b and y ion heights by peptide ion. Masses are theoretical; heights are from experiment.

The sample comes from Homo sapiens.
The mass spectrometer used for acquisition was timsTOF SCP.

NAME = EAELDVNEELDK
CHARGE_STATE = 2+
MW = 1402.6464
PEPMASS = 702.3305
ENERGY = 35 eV
(262.140) 4824 = y2
(330.130) 8495 = b3
(375.224) 2301 = y3
(443.214) 4824 = b4
(504.266) 6503 = y4
(558.241) 5351 = b5
(633.309) 2389 = y5
(747.352) 9999 = y6
(846.420) 7035 = y7
(961.447) 8363 = y8
(1029.437) 2920 = b9
(1074.531) 5795 = y9
(1203.574) 398 = y10
(1274.611) 2744 = y11

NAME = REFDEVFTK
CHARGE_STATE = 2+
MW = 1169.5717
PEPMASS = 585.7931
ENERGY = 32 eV
(248.160) 7411 = y2
(395.229) 3571 = y3
(548.246) 4909 = b4
(677.289) 9999 = b5
(776.357) 3750 = b6
(885.435) 2232 = y7
(923.426) 2903 = b7
(1014.478) 3615 = y8
(1024.473) 1875 = b8

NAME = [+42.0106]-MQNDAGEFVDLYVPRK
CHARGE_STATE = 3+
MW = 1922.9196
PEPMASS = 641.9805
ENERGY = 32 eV
(400.267) 8222 = y3
(416.160) 9999 = b3
(499.335) 9149 = y4
(568.827) 8813 = y9^2
(661.859) 9828 = y11^2
(662.398) 8134 = y5
(697.377) 5336 = y12^2
(775.482) 9149 = y6
(811.912) 7709 = y14^2
(875.942) 5849 = y15^2
(890.509) 5170 = y7
(1136.646) 3982 = y9

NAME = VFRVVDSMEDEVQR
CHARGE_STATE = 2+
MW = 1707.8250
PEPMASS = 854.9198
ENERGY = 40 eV
(403.245) 9999 = b3
(531.289) 9750 = y4
(601.382) 3667 = b5
(646.315) 7416 = y5
(716.409) 5165 = b6
(775.358) 8334 = y6
(803.441) 5331 = b7
(906.399) 6918 = y7
(993.431) 5248 = y8
(1108.458) 9750 = y9

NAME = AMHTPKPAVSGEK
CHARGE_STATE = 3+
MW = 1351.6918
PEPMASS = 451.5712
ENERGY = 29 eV
(333.177) 6811 = y3
(340.144) 6650 = b3
(344.187) 4340 = y7^2
(408.235) 1648 = y8^2
(420.209) 2746 = y4
(441.191) 5439 = b4
(467.252) 6318 = b9^2
(507.285) 5659 = y10^2
(510.768) 9999 = b10^2
(519.277) 5439 = y5
(539.279) 7636 = b11^2
(575.814) 5932 = y11^2
(590.314) 7031 = y6
(641.335) 5439 = y12^2
(687.367) 4231 = y7
(815.462) 3186 = y8
(834.429) 5165 = b8
(912.515) 4614 = y9

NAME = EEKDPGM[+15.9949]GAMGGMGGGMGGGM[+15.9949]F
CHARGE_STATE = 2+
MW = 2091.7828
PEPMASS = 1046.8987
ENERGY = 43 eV
(387.187) 8266 = b3
(427.165) 5932 = y4
(484.186) 6132 = y5
(502.214) 5800 = b4
(615.227) 5532 = y6
(656.289) 4133 = b6
(786.291) 5600 = y9
(803.324) 3867 = b7
(931.383) 9999 = b9
(1031.374) 4533 = y12
(1437.509) 1999 = y16

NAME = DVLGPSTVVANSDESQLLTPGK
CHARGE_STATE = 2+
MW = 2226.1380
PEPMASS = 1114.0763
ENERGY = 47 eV
(301.187) 4780 = y3
(328.187) 3491 = b3
(385.208) 2326 = b4
(402.235) 9999 = y4
(482.261) 3081 = b5
(515.319) 2610 = y5
(569.293) 2296 = b6
(628.403) 2484 = y6
(670.341) 2766 = b7
(756.461) 723 = y7
(769.409) 1698 = b8
(868.477) 283 = b9
(939.515) 2514 = b10
(1053.557) 1195 = b11
(1087.563) 2546 = y10
(1174.595) 2043 = y11
(1288.638) 2170 = y12
(1359.675) 944 = y13
(1458.743) 1510 = y14

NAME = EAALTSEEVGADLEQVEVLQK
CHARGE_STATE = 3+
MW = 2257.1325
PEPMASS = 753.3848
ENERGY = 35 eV
(272.124) 7787 = b3
(275.171) 6282 = y2
(358.221) 5143 = y6^2
(385.208) 6142 = b4
(388.255) 7927 = y3
(422.250) 8567 = y7^2
(486.256) 3141 = b5
(487.324) 1642 = y4
(573.288) 5070 = b6
(616.366) 9999 = y5
(702.330) 4357 = b7
(714.391) 7641 = y13^2
(715.435) 8000 = y6
(778.912) 6642 = y14^2
(831.373) 5569 = b8
(843.493) 8854 = y7
(930.441) 4214 = b9
(937.473) 4357 = y17^2
(972.536) 6642 = y8
(987.463) 1928 = b10
(994.015) 6428 = y18^2
(1058.500) 2285 = b11
(1085.620) 4427 = y9
(1173.527) 4786 = b12
(1200.647) 3500 = y10
(1286.611) 643 = b13
(1328.706) 8214 = y12
(1415.654) 3071 = b14
(1427.774) 4570 = y13

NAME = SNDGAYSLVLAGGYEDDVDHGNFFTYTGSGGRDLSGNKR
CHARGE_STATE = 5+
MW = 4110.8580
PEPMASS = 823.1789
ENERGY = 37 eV
(395.214) 5303 = y7^2
(445.168) 4260 = b5
(608.231) 9999 = b6
(652.837) 6434 = y13^2
(695.263) 782 = b7
(808.347) 5041 = b8
(907.416) 5827 = b9

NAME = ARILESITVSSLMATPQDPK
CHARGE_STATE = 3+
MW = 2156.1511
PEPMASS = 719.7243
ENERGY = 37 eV
(454.314) 909 = b4
(535.814) 9999 = b10^2
(583.356) 4213 = b5
(584.304) 5786 = y5
(670.388) 1983 = b6
(685.352) 6528 = y6
(756.389) 8100 = y7
(783.472) 3967 = b7
(884.520) 3635 = b8
(887.429) 7353 = y8
(1087.545) 4711 = y10
(1174.577) 4628 = y11

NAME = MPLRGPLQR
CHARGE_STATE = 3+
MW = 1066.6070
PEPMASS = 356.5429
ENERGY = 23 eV
(285.672) 2229 = y5^2
(303.178) 2517 = y2
(363.722) 2296 = y6^2
(416.262) 2406 = y3
(420.264) 3796 = y7^2
(468.791) 9999 = y8^2
(513.314) 1346 = y4
(570.336) 2715 = y5
(726.437) 1501 = y6

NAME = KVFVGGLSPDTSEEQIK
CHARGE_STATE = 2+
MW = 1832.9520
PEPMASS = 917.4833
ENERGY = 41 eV
(375.239) 3120 = b3
(388.255) 7441 = y3
(474.307) 9999 = b4
(531.329) 7040 = b5
(588.350) 9999 = b6
(646.341) 5761 = y5
(701.434) 5122 = b7
(788.466) 3200 = b8
(834.420) 3840 = y7
(1000.546) 4719 = b10
(1046.500) 5600 = y9
(1133.532) 1999 = y10
(1246.616) 3999 = y11
(1459.728) 1920 = y14

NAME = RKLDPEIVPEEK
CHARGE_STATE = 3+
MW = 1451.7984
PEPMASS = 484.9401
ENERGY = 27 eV
(257.161) 4311 = b4^2
(301.163) 2680 = y5^2
(305.687) 4672 = b5^2
(370.208) 4672 = b6^2
(398.287) 3659 = b3
(405.198) 5327 = y3
(426.751) 5615 = b7^2
(470.753) 3984 = y8^2
(502.251) 9999 = y4
(513.314) 4421 = b4
(601.319) 4963 = y5
(714.403) 1631 = y6
(739.410) 3369 = b6
(843.446) 1920 = y7
(852.494) 2717 = b7
(940.499) 3733 = y8
(951.562) 2355 = b8

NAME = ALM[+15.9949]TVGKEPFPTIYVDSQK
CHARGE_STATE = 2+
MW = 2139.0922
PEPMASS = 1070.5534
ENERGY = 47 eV
(576.299) 6938 = y5
(717.396) 6196 = b7
(739.362) 9999 = y6
(846.439) 970 = b8
(852.446) 3955 = y7
(1050.547) 3208 = y9
(1090.560) 1642 = b10
(1294.668) 7983 = y11